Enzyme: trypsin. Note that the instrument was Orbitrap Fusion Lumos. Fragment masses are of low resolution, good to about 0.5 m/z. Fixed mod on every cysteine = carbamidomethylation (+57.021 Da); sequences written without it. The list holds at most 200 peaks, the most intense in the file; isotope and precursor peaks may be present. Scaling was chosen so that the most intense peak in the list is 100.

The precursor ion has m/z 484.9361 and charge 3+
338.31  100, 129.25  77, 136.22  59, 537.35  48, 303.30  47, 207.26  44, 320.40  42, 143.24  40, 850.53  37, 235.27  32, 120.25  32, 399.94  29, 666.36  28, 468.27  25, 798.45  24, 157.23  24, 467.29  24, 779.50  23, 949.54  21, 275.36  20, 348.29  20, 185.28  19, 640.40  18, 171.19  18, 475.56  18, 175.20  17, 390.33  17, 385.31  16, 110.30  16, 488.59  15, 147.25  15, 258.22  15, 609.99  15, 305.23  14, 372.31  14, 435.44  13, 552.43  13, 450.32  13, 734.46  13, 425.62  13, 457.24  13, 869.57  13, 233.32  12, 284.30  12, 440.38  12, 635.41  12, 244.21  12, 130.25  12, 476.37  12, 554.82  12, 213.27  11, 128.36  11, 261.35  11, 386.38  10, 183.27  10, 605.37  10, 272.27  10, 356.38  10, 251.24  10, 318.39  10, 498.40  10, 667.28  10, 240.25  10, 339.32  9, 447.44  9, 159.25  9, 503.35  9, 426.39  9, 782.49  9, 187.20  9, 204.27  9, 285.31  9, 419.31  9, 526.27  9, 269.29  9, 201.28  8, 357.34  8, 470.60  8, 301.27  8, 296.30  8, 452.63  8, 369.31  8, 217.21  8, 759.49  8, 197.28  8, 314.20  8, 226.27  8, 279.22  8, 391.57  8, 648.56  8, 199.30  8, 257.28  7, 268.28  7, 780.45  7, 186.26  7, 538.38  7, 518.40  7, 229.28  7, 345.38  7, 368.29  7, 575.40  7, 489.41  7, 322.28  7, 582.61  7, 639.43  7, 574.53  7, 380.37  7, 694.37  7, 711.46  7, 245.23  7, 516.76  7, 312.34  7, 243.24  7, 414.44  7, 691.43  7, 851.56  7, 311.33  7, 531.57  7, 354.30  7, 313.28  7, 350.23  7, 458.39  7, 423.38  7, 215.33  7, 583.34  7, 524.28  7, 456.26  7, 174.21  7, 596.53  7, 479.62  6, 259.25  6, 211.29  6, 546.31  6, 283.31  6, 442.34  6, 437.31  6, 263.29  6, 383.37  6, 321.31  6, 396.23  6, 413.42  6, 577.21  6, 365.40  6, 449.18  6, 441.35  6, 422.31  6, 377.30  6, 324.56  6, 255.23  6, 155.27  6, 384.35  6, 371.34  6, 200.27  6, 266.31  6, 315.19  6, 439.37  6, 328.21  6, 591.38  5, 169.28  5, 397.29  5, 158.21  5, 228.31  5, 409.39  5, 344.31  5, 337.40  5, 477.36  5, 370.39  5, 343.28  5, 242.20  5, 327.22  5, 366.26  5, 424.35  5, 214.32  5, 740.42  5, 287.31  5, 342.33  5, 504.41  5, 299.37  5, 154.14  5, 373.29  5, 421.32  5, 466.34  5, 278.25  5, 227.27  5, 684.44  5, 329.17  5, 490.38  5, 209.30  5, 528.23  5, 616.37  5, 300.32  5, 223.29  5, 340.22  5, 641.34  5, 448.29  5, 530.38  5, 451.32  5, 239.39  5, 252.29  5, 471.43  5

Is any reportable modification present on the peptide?
None.

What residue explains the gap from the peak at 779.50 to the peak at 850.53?
A gap of 71.03 fits alanine (A), residue mass 71.04.

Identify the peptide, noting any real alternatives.
* GVSFIVAIEPQHR | near certain

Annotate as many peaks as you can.
175.20 (y1), 440.38 (y3), 537.35 (y4), 666.36 (y5), 779.50 (y6), 390.33 (y6^2), 850.53 (y7), 949.54 (y8), 475.56 (y8^2), 605.37 (y10^2), 244.21 (b3), 129.25 (a2), 120.25 (imm. F), 538.38 (y4+i), 667.28 (y5+i), 780.45 (y6+i), 851.56 (y7+i)